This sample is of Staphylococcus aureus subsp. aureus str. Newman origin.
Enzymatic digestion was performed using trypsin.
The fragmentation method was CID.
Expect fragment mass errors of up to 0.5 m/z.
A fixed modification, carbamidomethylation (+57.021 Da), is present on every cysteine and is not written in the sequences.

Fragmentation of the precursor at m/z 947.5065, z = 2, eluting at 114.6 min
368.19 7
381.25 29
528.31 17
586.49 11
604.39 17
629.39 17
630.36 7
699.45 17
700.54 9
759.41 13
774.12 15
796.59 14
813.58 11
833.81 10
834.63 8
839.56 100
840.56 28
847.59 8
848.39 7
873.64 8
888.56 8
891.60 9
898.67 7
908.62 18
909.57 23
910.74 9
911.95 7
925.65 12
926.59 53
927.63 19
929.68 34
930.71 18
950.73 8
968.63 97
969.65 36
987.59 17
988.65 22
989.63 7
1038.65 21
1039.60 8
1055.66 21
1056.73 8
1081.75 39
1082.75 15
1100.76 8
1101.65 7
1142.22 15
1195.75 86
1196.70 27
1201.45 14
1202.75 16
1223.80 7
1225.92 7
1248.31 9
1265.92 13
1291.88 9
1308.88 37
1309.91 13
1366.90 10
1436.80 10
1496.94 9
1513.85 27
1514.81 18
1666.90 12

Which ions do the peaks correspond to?
y(7)+ = 839.56; y(8)+ = 968.63; y(10)+ = 1195.75; b(8)+ = 926.59; y(9)+ = 1081.75; y(11)+ = 1308.88; y(8)+ isotope = 969.65; y(3)+ = 381.25; y(7)+ isotope = 840.56; b(13)+ = 1513.85; y(10)+ isotope = 1196.70; b(8)-NH3+ = 909.57; b(9)+ = 1055.66; b(9)-NH3+ = 1038.65; b(8)+ isotope = 927.63; b(8)-H2O+ = 908.62; b(13)+ isotope = 1514.81; y(5)+ = 629.39; b(6)+ = 699.45; y(4)+ = 528.31; y(13)-H2O++ = 774.12; y(9)+ isotope = 1082.75; b(7)-NH3+ = 796.59; y(11)+ isotope = 1309.91; b(7)+ = 813.58; b(5)+ = 586.49; y(12)+ = 1436.80; b(12)+ = 1366.90; y(11)-NH3+ = 1291.88; b(8)-NH3+ isotope = 910.74; b(6)+ isotope = 700.54; b(13)-NH3+ = 1496.94; b(9)+ isotope = 1056.73; y(14)++ = 847.59; y(8)-H2O+ = 950.73; b(9)-NH3+ isotope = 1039.60; y(5)+ isotope = 630.36; a(8)+ = 898.67

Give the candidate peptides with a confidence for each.
SLEQQLNIEPITFPEK[+8.0142]
Estimated confidence: 0.99

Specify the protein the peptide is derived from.
YhaN AAA domain-containing protein (NWMN_1735, A0A0H3K8Z9), residues 254 to 269.

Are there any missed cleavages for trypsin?
It has none.

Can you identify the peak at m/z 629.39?
mz=629.39; ion=y(5)+; description=the last 5 residues (TFPEK), charge 1+